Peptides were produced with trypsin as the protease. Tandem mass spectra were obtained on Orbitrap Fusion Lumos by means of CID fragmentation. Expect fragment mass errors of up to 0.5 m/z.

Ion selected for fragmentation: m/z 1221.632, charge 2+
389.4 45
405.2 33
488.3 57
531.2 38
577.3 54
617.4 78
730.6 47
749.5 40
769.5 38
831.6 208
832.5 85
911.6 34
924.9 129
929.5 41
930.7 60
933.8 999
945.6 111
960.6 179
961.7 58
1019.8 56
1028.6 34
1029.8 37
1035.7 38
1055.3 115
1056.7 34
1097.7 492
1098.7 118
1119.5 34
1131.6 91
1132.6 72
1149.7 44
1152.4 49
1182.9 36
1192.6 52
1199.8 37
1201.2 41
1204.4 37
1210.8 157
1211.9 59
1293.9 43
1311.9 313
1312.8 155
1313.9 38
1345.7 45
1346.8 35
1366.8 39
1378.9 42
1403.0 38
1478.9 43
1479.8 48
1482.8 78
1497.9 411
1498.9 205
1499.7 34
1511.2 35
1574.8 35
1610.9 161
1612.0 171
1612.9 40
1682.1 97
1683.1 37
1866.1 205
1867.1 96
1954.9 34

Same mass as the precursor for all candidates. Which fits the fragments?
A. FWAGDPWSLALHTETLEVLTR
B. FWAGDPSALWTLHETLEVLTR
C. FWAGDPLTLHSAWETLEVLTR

Chosen: B (FWAGDPSALWTLHETLEVLTR).

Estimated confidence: very strong, 99%
Annotated peaks: y3 = 389.4, b3 = 405.2, y4 = 488.3, b5 = 577.3, y5 = 617.4, y6 = 730.6, y12^2 = 749.5, y7 = 831.6, b8 = 832.5, y16-H2O^2 = 924.9, y16^2 = 933.8, b9 = 945.6, y8 = 960.6, y8+i = 961.7, y18^2 = 1019.8, y19^2 = 1055.3, y9 = 1097.7, y9+i = 1098.7, b10 = 1131.6, b10+i = 1132.6, y10 = 1210.8, y10+i = 1211.9, y11-H2O = 1293.9, y11 = 1311.9, y11+i = 1312.8, b12 = 1345.7, b12+i = 1346.8, y12-H2O = 1479.8, b13 = 1482.8, y12 = 1497.9, y12+i = 1498.9, y13 = 1610.9, y13+i = 1612.0, y14 = 1682.1, y14+i = 1683.1, y16 = 1866.1, y16+i = 1867.1, b17 = 1954.9